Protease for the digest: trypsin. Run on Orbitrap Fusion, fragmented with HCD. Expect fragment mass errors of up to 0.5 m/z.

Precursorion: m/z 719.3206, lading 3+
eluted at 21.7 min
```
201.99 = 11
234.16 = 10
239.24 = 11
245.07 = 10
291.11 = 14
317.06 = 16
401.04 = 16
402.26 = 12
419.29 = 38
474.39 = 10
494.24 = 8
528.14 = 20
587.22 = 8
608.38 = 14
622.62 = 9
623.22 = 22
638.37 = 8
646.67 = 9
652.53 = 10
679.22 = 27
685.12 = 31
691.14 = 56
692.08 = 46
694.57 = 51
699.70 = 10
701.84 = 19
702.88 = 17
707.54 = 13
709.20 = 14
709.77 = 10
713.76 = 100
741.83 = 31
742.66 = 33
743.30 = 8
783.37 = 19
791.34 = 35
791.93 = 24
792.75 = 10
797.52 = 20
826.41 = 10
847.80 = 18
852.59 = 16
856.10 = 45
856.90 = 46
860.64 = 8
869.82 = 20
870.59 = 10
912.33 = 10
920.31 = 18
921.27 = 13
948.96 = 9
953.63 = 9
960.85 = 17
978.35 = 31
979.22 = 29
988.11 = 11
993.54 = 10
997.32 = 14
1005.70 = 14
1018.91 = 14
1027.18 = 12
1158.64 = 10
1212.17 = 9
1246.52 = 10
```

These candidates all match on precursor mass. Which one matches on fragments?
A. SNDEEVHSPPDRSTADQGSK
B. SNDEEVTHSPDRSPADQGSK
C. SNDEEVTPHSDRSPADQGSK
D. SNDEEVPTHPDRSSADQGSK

Result: B, SNDEEVTHSPDRSPADQGSK.

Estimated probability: 99%
Explained peaks:
m/z 234.16: y2
m/z 291.11: y3
m/z 419.29: y4
m/z 691.14: y13 2+
m/z 741.83: y14 2+
m/z 791.34: y15 2+
m/z 528.14: y15 3+
m/z 856.10: y16 2+
m/z 920.31: y17 2+
m/z 978.35: y18 2+
m/z 652.53: y18 3+
m/z 201.99: b2
m/z 317.06: b3
m/z 912.33: b8
m/z 869.82: b16 2+
m/z 1005.70: b19 2+
m/z 587.22: y6-H2O
m/z 622.62: y12 2+ or b17 3+
m/z 713.76: precursor-H2O 3+